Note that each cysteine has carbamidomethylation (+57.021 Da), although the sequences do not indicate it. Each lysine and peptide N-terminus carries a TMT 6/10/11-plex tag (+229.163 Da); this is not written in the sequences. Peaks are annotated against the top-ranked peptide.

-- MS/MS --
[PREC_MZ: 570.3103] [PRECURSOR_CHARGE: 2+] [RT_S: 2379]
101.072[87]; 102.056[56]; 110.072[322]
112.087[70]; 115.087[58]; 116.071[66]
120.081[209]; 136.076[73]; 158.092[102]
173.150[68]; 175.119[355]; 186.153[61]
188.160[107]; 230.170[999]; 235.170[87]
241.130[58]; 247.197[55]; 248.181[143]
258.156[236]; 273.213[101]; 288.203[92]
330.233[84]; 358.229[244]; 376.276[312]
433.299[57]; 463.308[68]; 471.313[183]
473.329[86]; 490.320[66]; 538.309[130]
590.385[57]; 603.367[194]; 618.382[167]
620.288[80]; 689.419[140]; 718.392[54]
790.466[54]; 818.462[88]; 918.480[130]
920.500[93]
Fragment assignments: 175.12 y1 +R, 358.23 b1 +Q, 471.31 b2 +L, 618.38 b3 +F, 689.42 b4 +A, 818.46 b5 +E, 158.09 y1-17, 258.16 y2-64, 718.39 y6-64, 330.23 a1, 590.39 a3, 790.47 a5, 538.31 precursor-64(2+), 101.07 Imm-Q, 102.06 Imm-E, 112.09 Imm-R-17, 120.08 Imm-F, 230.17 intact tag
Candidate: QLFAEM[+15.9949]R (confidence 0.99)
PTMs: oxidation on M6; Mass error: +4.6 ppm; Share of listed intensity explained: 58%; Cleavages seen: 6 of 6; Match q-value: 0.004; Protein match: Dystrobrevin alpha (Dtna, Q9D2N4); Organism: Mus musculus; Precursor neutral mass: 1138.606 Da; Order taken from the database: none

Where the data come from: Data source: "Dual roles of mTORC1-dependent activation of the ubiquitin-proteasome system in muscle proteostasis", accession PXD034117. The sample material stems from Mus musculus. Recorded for this sample: material: skeletal muscle. The digesting enzyme was trypsin. The experiment used Q Exactive HF as its mass spectrometer.